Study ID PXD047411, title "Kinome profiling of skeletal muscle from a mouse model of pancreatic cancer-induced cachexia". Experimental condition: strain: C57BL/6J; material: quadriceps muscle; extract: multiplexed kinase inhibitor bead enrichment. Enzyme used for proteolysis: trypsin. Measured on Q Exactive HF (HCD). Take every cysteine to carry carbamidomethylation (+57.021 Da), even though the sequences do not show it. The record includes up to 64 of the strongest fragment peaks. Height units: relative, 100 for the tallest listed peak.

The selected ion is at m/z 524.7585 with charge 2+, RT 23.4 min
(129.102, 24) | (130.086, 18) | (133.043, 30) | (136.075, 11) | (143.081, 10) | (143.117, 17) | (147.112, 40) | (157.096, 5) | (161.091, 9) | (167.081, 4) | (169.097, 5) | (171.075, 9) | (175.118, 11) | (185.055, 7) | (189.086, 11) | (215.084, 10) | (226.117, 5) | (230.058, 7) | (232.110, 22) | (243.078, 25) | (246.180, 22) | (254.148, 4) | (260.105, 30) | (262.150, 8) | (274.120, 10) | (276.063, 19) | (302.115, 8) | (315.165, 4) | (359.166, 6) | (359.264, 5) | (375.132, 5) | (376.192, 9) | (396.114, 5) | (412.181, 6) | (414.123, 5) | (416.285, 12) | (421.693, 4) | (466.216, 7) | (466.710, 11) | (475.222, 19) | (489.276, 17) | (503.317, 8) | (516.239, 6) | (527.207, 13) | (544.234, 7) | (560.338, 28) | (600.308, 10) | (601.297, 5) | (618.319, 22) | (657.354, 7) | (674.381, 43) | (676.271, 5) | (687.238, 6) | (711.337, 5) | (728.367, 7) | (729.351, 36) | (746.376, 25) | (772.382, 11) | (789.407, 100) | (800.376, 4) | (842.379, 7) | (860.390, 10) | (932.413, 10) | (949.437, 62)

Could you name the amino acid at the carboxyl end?
Lysine, written K.

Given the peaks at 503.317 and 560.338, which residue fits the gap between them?
For a gap of 57.021, the match is glycine (G), with residue mass 57.021.

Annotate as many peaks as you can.
y1 = 147.112, y2 = 246.180, y3 = 359.264, y4 = 416.285, y5 = 503.317, y6 = 560.338, y7 = 674.381, y8 = 789.407, y9 = 949.437, y9²⁺ = 475.222, b2 = 260.105, b3 = 375.132, y1-H2O = 129.102, y1-NH3 = 130.086, y7-NH3 = 657.354, y8-NH3 = 772.382, y9-NH3 = 932.413, y9-H2O²⁺ = 466.216, y9-NH3²⁺ = 466.710, a2 = 232.110, precursor-NH3²⁺ = 516.239, internal CD = 276.063, internal GSGL = 315.165, immonium C(cam) = 133.043

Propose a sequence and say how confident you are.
{"VCDNGSGLVK": "secure, 99%"}

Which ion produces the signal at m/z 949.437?
m/z 949.437: y9, the last 9 residues (CDNGSGLVK), charge 1+.